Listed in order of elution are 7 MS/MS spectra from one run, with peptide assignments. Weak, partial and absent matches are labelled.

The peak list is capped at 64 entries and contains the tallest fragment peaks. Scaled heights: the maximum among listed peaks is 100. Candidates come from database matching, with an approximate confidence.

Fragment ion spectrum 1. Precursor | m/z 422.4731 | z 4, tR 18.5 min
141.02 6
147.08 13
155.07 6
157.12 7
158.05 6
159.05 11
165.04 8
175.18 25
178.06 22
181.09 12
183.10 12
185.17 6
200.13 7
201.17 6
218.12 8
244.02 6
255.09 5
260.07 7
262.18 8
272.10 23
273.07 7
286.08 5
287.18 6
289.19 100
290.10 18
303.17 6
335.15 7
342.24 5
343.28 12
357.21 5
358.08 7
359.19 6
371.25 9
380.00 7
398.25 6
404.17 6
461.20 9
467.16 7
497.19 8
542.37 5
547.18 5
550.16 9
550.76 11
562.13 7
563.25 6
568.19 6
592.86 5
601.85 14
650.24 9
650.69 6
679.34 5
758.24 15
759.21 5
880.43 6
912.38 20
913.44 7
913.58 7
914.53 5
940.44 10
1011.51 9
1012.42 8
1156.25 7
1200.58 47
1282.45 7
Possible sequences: {"VC[Carbamidomethyl]QVTGKRPVTGN[Deamidated]NR": "75%", "VC[Carbamidomethyl]QVTGKRPVTGNN[Deamidated]R": "25%"}
Annotation, assuming the first: 175.18 (y1), 289.19 (y2), 404.17 (y3), 461.20 (y4), 562.13 (y5), 758.24 (y7), 550.76 (y10++), 1200.58 (y11), 650.24 (y12++), 260.07 (b2), 157.12 (y1-H2O), 272.10 (y2-NH3), 759.21 (y7 isotope)

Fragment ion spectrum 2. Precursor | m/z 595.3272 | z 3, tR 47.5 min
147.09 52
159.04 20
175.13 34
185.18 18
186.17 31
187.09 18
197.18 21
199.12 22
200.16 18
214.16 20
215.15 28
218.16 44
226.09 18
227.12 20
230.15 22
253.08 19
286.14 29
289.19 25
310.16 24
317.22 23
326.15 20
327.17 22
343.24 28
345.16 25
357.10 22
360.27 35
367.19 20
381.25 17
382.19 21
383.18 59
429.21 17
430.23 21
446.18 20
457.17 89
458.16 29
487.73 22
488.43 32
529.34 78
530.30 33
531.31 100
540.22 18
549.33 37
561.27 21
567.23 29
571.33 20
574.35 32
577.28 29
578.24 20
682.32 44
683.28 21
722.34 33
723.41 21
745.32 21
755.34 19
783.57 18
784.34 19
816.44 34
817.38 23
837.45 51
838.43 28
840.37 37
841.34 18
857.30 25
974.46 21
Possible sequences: {"[Formyl]-TGRNPQTGKEITIAAAK": "90%"}
Elemental formula: C75H130N24O26
Explained intensity: 33%
Annotation: 147.09 (y1), 218.16 (y2), 289.19 (y3), 360.27 (y4), 574.35 (y6), 816.44 (y8), 457.17 (b4), 682.32 (b6), 840.37 (b8), 549.33 (b10++), 326.15 (b3-NH3), 540.22 (b10-H2O++), 159.04 (a2), 429.21 (a4), 755.34 (a7), 343.24 (b3 or y4-NH3), 458.16 (b4 isotope), 683.28 (b6 isotope), 841.34 (b8 isotope)

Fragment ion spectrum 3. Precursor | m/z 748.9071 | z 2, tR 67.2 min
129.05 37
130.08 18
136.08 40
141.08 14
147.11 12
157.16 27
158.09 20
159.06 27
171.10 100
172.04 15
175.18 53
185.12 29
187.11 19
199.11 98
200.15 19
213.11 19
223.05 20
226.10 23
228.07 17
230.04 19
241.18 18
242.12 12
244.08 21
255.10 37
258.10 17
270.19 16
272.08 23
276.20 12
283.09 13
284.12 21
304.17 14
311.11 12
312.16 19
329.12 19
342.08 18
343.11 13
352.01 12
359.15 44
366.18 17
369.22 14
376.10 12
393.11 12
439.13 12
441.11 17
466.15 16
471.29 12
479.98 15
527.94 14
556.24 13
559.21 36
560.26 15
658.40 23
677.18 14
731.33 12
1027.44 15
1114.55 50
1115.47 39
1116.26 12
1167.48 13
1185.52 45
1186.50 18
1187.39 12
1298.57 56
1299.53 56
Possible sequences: unidentified

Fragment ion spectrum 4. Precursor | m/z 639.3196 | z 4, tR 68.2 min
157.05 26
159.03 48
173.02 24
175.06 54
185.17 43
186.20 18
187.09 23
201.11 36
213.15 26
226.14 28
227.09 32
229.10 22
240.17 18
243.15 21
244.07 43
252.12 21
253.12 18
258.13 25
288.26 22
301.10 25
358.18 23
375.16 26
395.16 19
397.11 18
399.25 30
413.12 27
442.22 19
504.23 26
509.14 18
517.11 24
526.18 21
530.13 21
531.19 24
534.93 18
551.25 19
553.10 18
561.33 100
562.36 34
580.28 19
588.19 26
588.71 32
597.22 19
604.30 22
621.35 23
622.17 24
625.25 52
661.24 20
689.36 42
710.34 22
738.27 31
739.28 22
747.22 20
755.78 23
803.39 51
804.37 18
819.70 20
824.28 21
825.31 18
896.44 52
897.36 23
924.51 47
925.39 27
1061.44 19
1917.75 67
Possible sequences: {"NQRPELWHNYN[Deamidated]GQINKGESIR": "80%", "NQRPELWHN[Deamidated]YNGQINKGESIR": "15%"}
Annotation, assuming the first: 175.06 (y1), 288.26 (y2), 375.16 (y3), 504.23 (y4), 561.33 (y5), 689.36 (y6), 803.39 (y7), 551.25 (y10++), 243.15 (b2), 399.25 (b3), 625.25 (b5), 738.27 (b6), 924.51 (b7), 1061.44 (b8), 531.19 (b8++), 588.71 (b9++), 755.78 (b12++), 819.70 (b13++), 157.05 (y1-H2O), 358.18 (y3-NH3), 597.22 (a5), 710.34 (a6), 896.44 (a7), 661.24 (b10-NH3++ or b10-H2O++), 159.03 (immonium W), 562.36 (y5 isotope), 804.37 (y7 isotope), 925.39 (b7 isotope)

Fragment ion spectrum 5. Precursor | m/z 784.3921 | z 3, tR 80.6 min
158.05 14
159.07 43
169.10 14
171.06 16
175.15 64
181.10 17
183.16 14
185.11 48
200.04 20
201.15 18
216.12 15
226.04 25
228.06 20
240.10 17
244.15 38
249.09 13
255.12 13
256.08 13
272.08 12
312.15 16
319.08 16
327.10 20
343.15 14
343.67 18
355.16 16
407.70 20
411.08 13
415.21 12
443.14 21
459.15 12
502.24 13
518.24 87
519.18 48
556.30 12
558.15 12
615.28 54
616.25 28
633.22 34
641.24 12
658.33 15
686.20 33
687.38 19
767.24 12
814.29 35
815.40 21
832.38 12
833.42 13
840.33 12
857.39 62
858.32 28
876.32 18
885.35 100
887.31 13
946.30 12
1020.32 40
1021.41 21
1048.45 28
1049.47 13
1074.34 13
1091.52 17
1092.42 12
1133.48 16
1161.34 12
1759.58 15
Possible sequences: {"RMQAAGAQAYLVNTGWN[Deamidated]GTGKR": "85%"}
Elemental formula: C100H159N33O31S
Explained intensity: 56%
Annotation: 175.15 (y1), 518.24 (y5), 633.22 (y6), 876.32 (y8), 1091.52 (y10), 833.42 (y15++), 244.15 (b4++), 558.15 (b5), 615.28 (b6), 686.20 (b7), 343.67 (b7++), 814.29 (b8), 407.70 (b8++), 885.35 (b9), 1048.45 (b10), 767.24 (b15++), 946.30 (b18++), 158.05 (y1-NH3), 343.15 (y3-NH3), 1074.34 (y10-NH3), 459.15 (a4), 857.39 (a9), 443.14 (b9++ or y4-H2O), 159.07 (immonium W), 687.38 (b7 isotope), 815.40 (b8 isotope), 1049.47 (b10 isotope), 1092.42 (y10 isotope)

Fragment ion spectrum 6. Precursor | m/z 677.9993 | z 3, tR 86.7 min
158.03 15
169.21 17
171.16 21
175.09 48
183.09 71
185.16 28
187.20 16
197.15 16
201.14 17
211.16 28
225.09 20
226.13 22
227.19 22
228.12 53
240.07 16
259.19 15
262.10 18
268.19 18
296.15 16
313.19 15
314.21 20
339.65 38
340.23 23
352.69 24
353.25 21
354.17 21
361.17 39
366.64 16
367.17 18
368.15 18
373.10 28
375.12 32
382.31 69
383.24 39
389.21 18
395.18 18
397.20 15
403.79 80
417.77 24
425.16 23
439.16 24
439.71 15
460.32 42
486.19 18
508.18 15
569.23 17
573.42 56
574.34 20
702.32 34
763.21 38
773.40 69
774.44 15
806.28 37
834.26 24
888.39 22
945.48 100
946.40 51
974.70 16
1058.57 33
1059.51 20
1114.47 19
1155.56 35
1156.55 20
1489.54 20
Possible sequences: {"[Carbamyl]-AGTHDSHGAPLGDAEIALTR": "40%"}
Annotation: 175.09 (y1), 389.21 (y3), 460.32 (y4), 573.42 (y5), 702.32 (y6), 773.40 (y7), 888.39 (y8), 945.48 (y9), 1058.57 (y10), 1155.56 (y11), 375.12 (b7++), 806.28 (b8), 403.79 (b8++), 439.16 (b9++), 382.31 (b12+++), 158.03 (y1-NH3), 259.19 (y2-NH3), 574.34 (y5 isotope), 774.44 (y7 isotope), 946.40 (y9 isotope), 1059.51 (y10 isotope), 1156.55 (y11 isotope)

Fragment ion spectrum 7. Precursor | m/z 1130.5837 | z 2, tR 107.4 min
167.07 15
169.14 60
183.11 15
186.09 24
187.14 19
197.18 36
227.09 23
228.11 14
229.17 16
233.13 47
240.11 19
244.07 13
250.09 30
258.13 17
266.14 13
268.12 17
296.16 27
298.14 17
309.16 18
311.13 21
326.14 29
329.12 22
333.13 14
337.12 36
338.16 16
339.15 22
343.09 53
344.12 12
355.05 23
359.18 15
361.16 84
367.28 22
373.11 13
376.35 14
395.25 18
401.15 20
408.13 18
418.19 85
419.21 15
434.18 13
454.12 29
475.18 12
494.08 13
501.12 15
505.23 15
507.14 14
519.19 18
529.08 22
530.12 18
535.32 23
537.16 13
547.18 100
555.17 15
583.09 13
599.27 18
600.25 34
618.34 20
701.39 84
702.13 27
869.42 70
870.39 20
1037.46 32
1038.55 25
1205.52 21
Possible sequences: {"[Formyl]-FGQGEAAPVVAPAPAPAPEVQTK": "90%"}
Elemental formula: C102H158N26O32
Explained intensity: 45%
Annotation: 376.35 (y3), 475.18 (y4), 701.39 (y6), 869.42 (y8), 233.13 (b2), 361.16 (b3), 418.19 (b4), 547.18 (b5), 618.34 (b6), 359.18 (y3-NH3), 343.09 (b3-H2O), 401.15 (b4-NH3), 600.25 (b6-H2O), 333.13 (a3), 519.19 (a5), 1037.46 (y10 or b11-H2O), 1205.52 (y12 or b13-H2O), 419.21 (b4 isotope), 870.39 (y8 isotope)

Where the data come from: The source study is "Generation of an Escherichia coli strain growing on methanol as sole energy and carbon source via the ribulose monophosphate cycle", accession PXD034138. This one is from Escherichia coli. Sample details: material: cells. The proteins were cleaved with trypsin. The spectra were recorded on Orbitrap Fusion Lumos. The fragment scans are low resolution (about ±0.5 m/z).